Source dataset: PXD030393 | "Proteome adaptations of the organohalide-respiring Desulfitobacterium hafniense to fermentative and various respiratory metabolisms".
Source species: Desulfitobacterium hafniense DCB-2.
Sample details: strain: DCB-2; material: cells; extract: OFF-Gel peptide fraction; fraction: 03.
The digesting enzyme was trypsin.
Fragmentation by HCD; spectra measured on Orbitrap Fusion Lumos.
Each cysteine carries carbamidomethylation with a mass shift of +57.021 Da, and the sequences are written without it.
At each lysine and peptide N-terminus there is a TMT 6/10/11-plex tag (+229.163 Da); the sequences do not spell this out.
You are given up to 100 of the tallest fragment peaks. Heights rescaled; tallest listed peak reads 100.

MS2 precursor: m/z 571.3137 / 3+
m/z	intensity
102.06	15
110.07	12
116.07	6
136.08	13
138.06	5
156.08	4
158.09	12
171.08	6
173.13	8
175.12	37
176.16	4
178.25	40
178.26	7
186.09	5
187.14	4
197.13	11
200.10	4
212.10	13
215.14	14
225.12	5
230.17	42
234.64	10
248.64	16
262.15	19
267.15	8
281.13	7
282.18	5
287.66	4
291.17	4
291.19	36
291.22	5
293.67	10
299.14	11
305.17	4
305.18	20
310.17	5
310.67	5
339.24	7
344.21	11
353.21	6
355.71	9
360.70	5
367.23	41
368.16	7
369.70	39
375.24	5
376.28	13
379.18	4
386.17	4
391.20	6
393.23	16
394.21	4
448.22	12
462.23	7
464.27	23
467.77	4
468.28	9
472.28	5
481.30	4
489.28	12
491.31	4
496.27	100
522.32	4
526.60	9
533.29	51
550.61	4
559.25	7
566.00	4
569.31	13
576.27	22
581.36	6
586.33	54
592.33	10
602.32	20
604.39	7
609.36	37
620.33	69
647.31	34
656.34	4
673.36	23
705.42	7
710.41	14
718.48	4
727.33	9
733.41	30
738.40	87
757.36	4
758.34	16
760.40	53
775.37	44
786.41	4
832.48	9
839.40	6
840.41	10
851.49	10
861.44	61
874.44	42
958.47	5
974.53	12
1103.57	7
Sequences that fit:
* HEIEITSSPNSLR (99%)
Modified residues: only the fixed ones | Calculated mass: 1710.9104 Da | Precursor mass error: +5.2 ppm | Explained intensity: 52% | Cleavages seen: 11 of 12 | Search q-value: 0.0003 | Protein's organism: Desulfitobacterium hafniense | Stretches of unproven order: S11-L12
Annotation: 496.27: b2, 738.40: b4, 861.44: y8, 586.33: y5, 760.40: y7, 230.17: intact tag, 367.23: b1, 369.70: b4 2+, 609.36: b3, 175.12: y1, 673.36: y6, 305.18: b3 2+, 248.64: b2 2+, 102.06: immonium E, 710.41: a4, 215.14: internal IT, 569.31: y5-NH3, 212.10: internal PN, 110.07: immonium H, 974.53: y9, 489.28: y4, 158.09: y1-NH3, 197.13: internal IT-H2O, 299.14: internal SPN, 293.67: y5 2+, 851.49: b5, 468.28: a2, 339.24: a1, 1103.57: y10, 281.13: internal SPN-H2O, 581.36: a3, 375.24: y3, 360.70: b4-H2O 2+, 386.17: internal SSPN, 187.14: internal IT-CO, 467.77: b6-H2O 2+, 656.34: y6-NH3